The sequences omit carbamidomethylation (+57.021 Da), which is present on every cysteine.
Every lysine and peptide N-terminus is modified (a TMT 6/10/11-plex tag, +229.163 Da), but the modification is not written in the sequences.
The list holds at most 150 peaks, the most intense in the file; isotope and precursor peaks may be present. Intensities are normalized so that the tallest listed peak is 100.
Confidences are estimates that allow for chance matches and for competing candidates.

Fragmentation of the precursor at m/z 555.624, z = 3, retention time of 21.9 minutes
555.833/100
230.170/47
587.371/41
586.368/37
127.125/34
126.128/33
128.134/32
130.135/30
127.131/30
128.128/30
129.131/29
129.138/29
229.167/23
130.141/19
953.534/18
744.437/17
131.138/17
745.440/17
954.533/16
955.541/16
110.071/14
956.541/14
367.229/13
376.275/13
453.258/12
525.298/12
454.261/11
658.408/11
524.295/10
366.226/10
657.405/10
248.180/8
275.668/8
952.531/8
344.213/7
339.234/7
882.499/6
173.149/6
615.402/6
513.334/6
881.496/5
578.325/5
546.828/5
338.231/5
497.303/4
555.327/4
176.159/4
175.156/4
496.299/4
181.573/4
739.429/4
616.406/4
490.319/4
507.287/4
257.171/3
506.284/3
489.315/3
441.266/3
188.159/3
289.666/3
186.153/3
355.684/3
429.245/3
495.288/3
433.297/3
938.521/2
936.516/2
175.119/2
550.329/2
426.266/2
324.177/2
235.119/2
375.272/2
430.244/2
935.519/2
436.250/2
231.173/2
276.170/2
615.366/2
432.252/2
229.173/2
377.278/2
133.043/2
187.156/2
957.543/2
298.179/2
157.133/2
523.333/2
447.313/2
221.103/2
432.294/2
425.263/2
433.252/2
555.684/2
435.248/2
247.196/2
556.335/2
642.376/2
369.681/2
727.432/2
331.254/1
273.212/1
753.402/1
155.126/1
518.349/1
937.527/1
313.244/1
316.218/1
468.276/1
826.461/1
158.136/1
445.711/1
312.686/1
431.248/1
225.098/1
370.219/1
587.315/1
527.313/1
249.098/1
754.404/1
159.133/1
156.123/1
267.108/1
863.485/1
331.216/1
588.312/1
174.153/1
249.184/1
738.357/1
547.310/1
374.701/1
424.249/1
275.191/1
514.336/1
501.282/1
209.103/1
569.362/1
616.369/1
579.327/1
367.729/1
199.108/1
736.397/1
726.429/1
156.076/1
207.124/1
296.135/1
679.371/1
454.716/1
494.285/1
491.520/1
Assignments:
ion	m/z
y1	376.275
y2	513.334
y2++	257.171
y3	642.376
y4	739.429
y4++	370.219
y5	826.461
b1	344.213
b2	441.266
b3	578.325
b3++	289.666
b4	738.357
b4++	369.681
y3-H2O++	312.686
b6-H2O++	454.716
a1	316.218
a3	550.329
Imm-H	110.071
Imm-C(cam)	133.043
whole tag	230.170
tag reporter	126.128
tag reporter	127.125
tag reporter	127.131
tag reporter	128.128
tag reporter	128.134
tag reporter	129.131
tag reporter	129.138
tag reporter	130.135
tag reporter	130.141
tag reporter	131.138
whole tag isotope	231.173
y1 isotope	377.278
y2 isotope	514.336
b3 isotope	579.327
Interpretation: NPHCTSPEHK
ID confidence: 0.90
Modified residues: only the fixed ones | Calculated monoisotopic mass: 1663.8506 Da | Intensity explained: 40% | Species: Mus musculus | Measured neutral mass: 1663.850 Da | Stretches of unproven order: none
Probable co-eluting peptide: HSAPGGK/2 at m/z 556.33, with y2 433.297, b2 454.261, y3 490.319, b3 525.298, y4 587.371, y5 658.408, b5 679.371, b6 736.397, y6 745.440

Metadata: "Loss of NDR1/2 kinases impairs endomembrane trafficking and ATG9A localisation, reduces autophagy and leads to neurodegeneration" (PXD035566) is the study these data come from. Sample from Mus musculus. Sample details: strain: C57BL/6J background; material: hippocampus; time: postnatal day 20; extract: total proteome (phospho-enrichment flow-through), high-pH reversed-phase fraction; tmt mix: 5 control and 5 Ndr1/2 double knockout hippocampi; fraction: high-pH fraction 4. The peptides result from digestion with trypsin. Instrument: Orbitrap Eclipse; fragmentation: HCD.